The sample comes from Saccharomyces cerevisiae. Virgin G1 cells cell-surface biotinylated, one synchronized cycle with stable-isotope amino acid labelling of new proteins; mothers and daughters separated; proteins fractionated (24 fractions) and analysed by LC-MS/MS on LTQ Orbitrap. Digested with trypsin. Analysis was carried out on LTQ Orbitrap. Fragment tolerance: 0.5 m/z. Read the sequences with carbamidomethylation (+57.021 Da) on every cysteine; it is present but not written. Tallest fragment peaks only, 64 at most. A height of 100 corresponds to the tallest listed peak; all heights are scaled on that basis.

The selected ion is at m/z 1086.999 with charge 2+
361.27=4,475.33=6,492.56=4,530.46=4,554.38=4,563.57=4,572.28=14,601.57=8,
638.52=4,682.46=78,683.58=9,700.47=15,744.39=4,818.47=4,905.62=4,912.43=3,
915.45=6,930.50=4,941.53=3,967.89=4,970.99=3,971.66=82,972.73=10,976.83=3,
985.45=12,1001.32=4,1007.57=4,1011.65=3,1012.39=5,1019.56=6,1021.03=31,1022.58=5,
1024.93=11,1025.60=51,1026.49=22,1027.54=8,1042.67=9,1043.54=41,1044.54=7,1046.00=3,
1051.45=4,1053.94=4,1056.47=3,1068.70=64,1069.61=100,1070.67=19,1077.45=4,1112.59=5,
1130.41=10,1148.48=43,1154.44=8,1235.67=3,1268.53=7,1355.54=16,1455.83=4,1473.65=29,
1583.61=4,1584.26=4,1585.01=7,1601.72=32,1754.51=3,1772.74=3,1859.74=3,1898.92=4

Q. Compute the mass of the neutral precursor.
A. 2171.983 Da [(m/z − 1.00728) × 2].

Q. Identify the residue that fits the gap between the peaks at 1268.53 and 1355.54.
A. The step is 87.01; serine (S) has residue mass 87.03 and matches it.

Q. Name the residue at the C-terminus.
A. It is asparagine (N).

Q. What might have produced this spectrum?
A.
1. AEISSTTQSNEPEVQPEAAAN - very strong

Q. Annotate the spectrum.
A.
  1025.60 y10
  1148.48 b11
  1601.72 b15
  1473.65 b14
  1026.49 y10 isotope
  1355.54 y13
  700.47 y7
  572.28 y6
  1130.41 b11-H2O
  1154.44 y11
  1268.53 y12
  475.33 y5
  1019.56 b10
  1007.57 y10-H2O
  554.38 y6-H2O
  1898.92 b18
  1583.61 b15-H2O
  818.47 b8
  1772.74 y17
  1859.74 y18

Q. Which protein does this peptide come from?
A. tRNA pseudouridine synthase 1 (PUS1, Q12211), residues 524 to 544.

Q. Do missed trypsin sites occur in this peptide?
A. The peptide contains none.

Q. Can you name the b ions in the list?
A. b8, b10, b11, b14, b15 and b18.